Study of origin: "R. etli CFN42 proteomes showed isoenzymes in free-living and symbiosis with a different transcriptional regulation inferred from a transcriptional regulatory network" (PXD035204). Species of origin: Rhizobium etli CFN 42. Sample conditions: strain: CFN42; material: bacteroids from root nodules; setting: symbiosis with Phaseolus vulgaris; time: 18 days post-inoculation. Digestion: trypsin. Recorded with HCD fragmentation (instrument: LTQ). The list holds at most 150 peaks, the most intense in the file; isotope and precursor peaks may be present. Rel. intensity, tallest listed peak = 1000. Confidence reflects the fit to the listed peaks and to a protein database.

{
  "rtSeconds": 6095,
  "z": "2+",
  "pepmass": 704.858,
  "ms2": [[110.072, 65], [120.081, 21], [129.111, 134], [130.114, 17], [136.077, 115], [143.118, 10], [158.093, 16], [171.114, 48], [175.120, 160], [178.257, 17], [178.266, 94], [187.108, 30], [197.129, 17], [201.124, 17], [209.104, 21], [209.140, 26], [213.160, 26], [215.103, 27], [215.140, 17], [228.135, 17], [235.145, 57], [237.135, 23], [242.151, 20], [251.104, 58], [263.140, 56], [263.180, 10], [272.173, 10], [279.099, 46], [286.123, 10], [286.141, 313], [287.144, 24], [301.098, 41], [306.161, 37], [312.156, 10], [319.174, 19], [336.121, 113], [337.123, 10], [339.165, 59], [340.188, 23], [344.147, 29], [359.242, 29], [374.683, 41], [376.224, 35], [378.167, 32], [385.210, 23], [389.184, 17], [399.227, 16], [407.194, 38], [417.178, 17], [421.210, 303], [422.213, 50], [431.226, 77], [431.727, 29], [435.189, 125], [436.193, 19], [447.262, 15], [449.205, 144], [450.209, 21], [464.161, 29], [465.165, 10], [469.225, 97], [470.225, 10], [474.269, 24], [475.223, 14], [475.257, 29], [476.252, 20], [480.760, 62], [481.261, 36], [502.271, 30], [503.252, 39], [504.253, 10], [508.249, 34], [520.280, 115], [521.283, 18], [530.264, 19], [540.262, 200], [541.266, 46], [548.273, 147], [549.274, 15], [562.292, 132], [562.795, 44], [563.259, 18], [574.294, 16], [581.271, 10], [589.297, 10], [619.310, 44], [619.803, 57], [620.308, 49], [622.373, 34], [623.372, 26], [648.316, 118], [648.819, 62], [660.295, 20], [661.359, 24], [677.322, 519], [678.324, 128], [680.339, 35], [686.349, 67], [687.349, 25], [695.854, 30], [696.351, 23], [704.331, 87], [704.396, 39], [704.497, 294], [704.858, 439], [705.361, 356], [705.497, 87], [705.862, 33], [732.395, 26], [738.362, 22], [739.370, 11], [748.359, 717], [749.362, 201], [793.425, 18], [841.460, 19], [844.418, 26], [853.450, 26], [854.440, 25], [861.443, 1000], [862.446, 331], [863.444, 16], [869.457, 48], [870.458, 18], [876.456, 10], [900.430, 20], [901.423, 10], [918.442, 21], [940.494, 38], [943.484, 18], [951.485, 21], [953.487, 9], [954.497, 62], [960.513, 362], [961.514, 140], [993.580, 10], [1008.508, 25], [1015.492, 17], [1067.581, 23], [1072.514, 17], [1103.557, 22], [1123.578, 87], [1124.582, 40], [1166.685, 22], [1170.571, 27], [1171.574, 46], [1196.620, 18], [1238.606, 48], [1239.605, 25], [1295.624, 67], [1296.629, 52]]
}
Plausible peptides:
- LGDYVLAHAYMR 99%
Elemental formula: C64H97N17O17S | Calculated mass: 1407.6969 Da | Matched intensity: 78% | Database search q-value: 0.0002 | Protein: AMP nucleosidase (amn, Q2KAK4) | Position in protein: 329-340 | Protein's organism: Rhizobium etli | Precursor neutral mass: 1407.701 Da
Identified fragments: 175.120 = y1, 306.161 = y2, 469.225 = y3, 540.262 = y4, 677.322 = y5, 748.359 = y6, 374.683 = y6 2+, 861.443 = y7, 431.226 = y7 2+, 960.513 = y8, 480.760 = y8 2+, 1123.578 = y9, 562.292 = y9 2+, 1238.606 = y10, 619.803 = y10 2+, 1295.624 = y11, 648.316 = y11 2+, 171.114 = b2, 286.141 = b3, 449.205 = b4, 548.273 = b5, 661.359 = b6, 732.395 = b7, 869.457 = b8, 940.494 = b9, 1103.557 = b10, 158.093 = y1-NH3, 660.295 = y5-NH3, 844.418 = y7-NH3, 943.484 = y8-NH3, 530.264 = b5-H2O, 143.118 = a2, 421.210 = a4, 520.280 = a5, 704.396 = a7, 841.460 = a8, 695.854 = precursor-H2O 2+, 704.858 = precursor 2+, 209.104 = internal AH, 213.160 = internal VL, 235.145 = internal YV-CO, 251.104 = internal DY-CO, 263.140 = internal YV, 279.099 = internal DY, 336.121 = internal GDY, 376.224 = internal YVL, 378.167 = internal DYV, 435.189 = internal GDYV, 447.262 = internal YVLA, 110.072 = Imm-H, 136.077 = Imm-Y, 287.144 = b3 iso1, 337.123 = internal GDY iso1, 422.213 = a4 iso1, 431.727 = y7 2+ iso1, 436.193 = internal GDYV iso1, 450.209 = b4 iso1, 470.225 = y3 iso1, 481.261 = y8 2+ iso1, 521.283 = a5 iso1, 541.266 = y4 iso1, 549.274 = b5 iso1, 562.795 = y9 2+ iso1, 620.308 = y10 2+ iso1, 648.819 = y11 2+ iso1, 678.324 = y5 iso1, 696.351 = precursor-H2O 2+ iso1, 705.361 = precursor 2+ iso1, 705.862 = precursor 2+ iso2, 749.362 = y6 iso1, 862.446 = y7 iso1, 863.444 = y7 iso2, 870.458 = b8 iso1, 961.514 = y8 iso1, 1124.582 = y9 iso1, 1239.605 = y10 iso1, 1296.629 = y11 iso1
Likely also present: HGGEVTVLTM[+15.9949]GPPM[+15.9949]AEDALR [z=3] - 359.242 = y3, 474.269 = y4, 581.271 = b6, 680.339 = b7, 793.425 = b8, 918.442 = y8, 1015.492 = y9, 1072.514 = y10